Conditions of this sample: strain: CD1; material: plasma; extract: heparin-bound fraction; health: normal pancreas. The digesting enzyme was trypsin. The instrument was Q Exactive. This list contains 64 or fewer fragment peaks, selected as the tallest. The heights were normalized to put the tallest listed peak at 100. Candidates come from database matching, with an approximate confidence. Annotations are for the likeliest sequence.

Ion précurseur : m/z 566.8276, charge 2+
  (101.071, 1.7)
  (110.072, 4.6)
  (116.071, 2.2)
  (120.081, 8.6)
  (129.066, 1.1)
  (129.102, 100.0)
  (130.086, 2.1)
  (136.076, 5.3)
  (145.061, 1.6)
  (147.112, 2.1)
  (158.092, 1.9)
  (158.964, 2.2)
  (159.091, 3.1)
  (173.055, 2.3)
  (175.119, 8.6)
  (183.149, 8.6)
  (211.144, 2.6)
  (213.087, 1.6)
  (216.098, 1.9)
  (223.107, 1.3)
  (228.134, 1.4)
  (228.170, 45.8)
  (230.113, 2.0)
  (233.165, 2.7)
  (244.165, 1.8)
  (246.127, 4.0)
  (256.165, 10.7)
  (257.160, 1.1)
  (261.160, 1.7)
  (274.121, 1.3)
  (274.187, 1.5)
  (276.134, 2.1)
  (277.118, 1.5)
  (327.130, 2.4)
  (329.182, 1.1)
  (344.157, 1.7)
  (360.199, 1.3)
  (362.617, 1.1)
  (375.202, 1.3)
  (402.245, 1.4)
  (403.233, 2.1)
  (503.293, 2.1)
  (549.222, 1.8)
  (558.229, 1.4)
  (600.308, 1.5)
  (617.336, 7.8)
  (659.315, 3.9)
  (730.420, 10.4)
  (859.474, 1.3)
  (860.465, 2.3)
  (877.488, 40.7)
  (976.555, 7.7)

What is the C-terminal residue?
The residue is arginine (R).

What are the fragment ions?
129.102 a1, 228.170 a2, 877.488 y7, 256.165 b2, 730.420 y6, 175.119 y1, 120.081 imm. F, 617.336 y5, 976.555 y8, 233.165 FL-CO internal, 860.465 y7-NH3, 503.293 y4, 403.233 b3, 230.113 TQ internal, 158.092 y1-NH3, 216.098 NT internal, 344.157 NTQ internal, 261.160 FL internal, 101.071 imm. Q, 274.187 y2, 600.308 y5-NH3, 402.245 y3, 228.134 LN internal, 375.202 FLN internal, 257.160 y2-NH3, 329.182 LNT internal

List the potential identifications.
[Carbamidomethyl]-VVFLNTQVR - good, 90%

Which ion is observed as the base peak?
The peak at m/z 129.102 comes from a1, that is, the first residue (V), charge 1+, minus CO.

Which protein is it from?
Carboxypeptidase N subunit 2 (Cpn2, Q9DBB9), residues 78 to 86.

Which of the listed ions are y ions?
y1, y2, y3, y4, y5, y6, y7 and y8.

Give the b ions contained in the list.
b2 and b3.